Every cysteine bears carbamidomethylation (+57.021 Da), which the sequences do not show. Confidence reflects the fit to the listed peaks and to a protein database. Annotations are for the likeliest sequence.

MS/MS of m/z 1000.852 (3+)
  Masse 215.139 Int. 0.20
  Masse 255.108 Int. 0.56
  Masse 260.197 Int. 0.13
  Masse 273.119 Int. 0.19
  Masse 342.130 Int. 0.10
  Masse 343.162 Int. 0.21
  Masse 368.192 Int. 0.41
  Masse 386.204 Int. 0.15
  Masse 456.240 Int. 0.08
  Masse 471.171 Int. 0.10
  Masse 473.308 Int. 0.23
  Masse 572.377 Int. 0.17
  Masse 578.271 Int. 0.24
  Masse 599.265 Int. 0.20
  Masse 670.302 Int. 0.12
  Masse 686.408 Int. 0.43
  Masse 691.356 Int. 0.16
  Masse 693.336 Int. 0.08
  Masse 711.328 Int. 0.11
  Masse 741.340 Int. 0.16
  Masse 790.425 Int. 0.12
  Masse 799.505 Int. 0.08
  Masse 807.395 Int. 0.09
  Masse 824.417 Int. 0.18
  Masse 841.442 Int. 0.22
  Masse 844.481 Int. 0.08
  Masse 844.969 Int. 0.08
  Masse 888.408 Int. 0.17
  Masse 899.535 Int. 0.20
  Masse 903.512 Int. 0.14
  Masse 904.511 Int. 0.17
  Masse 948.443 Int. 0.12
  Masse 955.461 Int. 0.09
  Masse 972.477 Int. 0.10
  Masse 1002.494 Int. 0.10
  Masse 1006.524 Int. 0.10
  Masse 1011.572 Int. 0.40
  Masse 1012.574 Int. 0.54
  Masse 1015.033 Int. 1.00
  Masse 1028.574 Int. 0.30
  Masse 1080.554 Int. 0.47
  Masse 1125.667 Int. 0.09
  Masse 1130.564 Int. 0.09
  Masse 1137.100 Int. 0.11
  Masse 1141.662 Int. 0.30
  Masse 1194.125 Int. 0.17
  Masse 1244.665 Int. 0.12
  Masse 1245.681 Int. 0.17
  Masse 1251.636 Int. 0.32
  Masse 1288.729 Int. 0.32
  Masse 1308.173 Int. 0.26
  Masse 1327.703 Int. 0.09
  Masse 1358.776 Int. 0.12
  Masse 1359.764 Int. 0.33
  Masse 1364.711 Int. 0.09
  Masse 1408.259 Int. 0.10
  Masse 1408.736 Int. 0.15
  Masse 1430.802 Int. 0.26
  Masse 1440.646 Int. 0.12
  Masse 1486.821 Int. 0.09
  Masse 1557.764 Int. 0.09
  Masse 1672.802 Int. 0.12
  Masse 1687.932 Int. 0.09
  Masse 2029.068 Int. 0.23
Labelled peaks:
- y18^2+, 1015.033
- b3-H2O, 255.108
- y19^2+, 1080.554
- b4-H2O, 368.192
- y12, 1359.764
- y11, 1288.729
- y22^2+, 1251.636
- y10, 1141.662
- y9, 1028.574
- y23^2+, 1308.173
- y13, 1430.802
- y18, 2029.068
- y4, 473.308
- b8, 841.442
- LDN internal, 343.162
- y8, 899.535
- PEDEK internal, 599.265
- b3, 273.119
- b8-NH3, 824.417
- y5, 572.377
- y21^2+, 1194.125
- b4, 386.204
- y2, 260.197
- PEDEKA internal, 670.302
- y20^2+, 1137.100
- b7-NH3, 711.328
- PEDE internal, 471.171
- y18-NH3^2+, 1006.524
- b9, 972.477
- PED internal, 342.130
- y24^2+, 1364.711
- b9-NH3, 955.461
- y15, 1687.932
- y15^2+, 844.481
Likeliest peptide: NASLLDNLMPEDEKAAFLENNVVNVLK
Confidence in the match: high
Could also be: none found
PTMs: none; Molecular formula: C131H214N34O44S; Calculated mass: 2999.5274 Da; Intensity explained: 63%; Cleavages seen: 17 of 26; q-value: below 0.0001; Organism: Nasonia vitripennis; Order not shown by the fragments: N1-S3, P10-D12, E13-K14, N20-V22, N24-V25, L26-K27
Probably mixed in: IDGVEQLNNILVIGMTNR (2+), giving y5 578.271, y6 691.356, y7 790.425, y8 903.512

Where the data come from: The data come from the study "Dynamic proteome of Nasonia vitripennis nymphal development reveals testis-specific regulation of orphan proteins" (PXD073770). The sample was obtained from Nasonia vitripennis. The protein sample was treated with trypsin for digestion. The data come from Q Exactive HF.